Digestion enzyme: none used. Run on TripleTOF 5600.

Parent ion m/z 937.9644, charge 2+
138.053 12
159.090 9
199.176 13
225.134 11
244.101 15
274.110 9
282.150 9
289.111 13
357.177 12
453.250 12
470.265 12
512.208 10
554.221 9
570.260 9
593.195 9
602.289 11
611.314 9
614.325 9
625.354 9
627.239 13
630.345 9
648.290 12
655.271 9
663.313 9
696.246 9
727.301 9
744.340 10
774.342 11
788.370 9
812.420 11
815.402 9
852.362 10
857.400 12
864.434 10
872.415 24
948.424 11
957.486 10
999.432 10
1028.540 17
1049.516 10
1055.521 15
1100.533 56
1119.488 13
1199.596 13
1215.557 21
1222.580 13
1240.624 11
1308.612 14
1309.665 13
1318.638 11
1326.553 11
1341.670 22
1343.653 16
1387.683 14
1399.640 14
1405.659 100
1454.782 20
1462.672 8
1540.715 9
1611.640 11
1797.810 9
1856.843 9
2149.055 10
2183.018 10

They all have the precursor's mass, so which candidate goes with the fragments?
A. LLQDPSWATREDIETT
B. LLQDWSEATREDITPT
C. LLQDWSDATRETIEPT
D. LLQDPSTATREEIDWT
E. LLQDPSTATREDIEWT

D. Matched fragment ions of the b and y series: 4 for A, 3 for B, 2 for C, 9 for D and 7 for E.

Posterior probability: 99%
Ions assigned: 663.313 -> y5; 948.424 -> y7; 1049.516 -> y8; 611.314 -> y10++; 1308.612 -> y11; 1405.659 -> y12; 470.265 -> b4; 1341.670 -> b12; 1454.782 -> b13; 774.342 -> y6-H2O; 602.289 -> y10-H2O++; 1387.683 -> y12-H2O; 872.415 -> y15-H2O++; 453.250 -> b4-NH3; 199.176 -> a2; 357.177 -> int LQD; 614.325 -> int PSTATR; 159.090 -> W immonium